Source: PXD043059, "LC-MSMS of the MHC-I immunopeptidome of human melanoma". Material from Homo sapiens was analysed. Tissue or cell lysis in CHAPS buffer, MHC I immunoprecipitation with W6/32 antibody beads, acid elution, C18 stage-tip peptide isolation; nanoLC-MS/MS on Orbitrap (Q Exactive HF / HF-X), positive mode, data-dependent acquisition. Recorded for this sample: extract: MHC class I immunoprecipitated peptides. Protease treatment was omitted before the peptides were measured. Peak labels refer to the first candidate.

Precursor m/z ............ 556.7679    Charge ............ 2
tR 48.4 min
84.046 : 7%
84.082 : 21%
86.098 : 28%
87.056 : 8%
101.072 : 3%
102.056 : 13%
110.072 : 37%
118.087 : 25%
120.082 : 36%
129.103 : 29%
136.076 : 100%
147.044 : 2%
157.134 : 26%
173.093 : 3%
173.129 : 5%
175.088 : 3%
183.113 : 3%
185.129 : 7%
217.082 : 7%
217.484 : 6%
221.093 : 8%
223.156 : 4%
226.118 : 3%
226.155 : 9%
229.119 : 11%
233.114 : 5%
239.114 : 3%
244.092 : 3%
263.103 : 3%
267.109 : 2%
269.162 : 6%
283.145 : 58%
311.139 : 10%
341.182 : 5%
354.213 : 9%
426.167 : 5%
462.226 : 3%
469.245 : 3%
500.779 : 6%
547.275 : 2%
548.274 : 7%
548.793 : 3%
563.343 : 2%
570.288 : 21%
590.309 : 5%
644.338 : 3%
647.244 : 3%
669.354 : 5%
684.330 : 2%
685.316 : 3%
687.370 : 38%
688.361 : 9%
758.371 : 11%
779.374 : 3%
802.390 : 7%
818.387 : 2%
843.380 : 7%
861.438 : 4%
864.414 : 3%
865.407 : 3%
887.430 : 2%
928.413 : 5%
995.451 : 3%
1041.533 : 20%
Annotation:
* 118.09 = y1
* 233.11 = y2
* 462.23 = y4
* 590.31 = y5
* 687.37 = y6
* 802.39 = y7
* 311.14 = b2
* 426.17 = b3
* 779.37 = b6
* 995.45 = b8
* 669.35 = y6-H2O
* 283.15 = a2
* 217.08 = TD internal
* 226.16 = PK internal
* 263.10 = FD internal
* 341.18 = DPK internal
* 354.21 = PKQ internal
* 469.25 = DPKQ internal
* 570.29 = PKQTD internal
* 84.05 = imm Q-NH3
* 84.08 = imm K-NH3
* 101.07 = imm Q
* 120.08 = imm F
* 136.08 = imm Y
Top hit: YFDPKQTDV
Assignment confidence: confident
Runners-up: none in contention
Intensity explained: 56% | Bonds covered: 7 of 8 | Protein match: Cytoplasmic dynein 1 heavy chain 1 (DYNC1H1, Q14204) | Taxon: Homo sapiens | Order not shown by the fragments: Y1-F2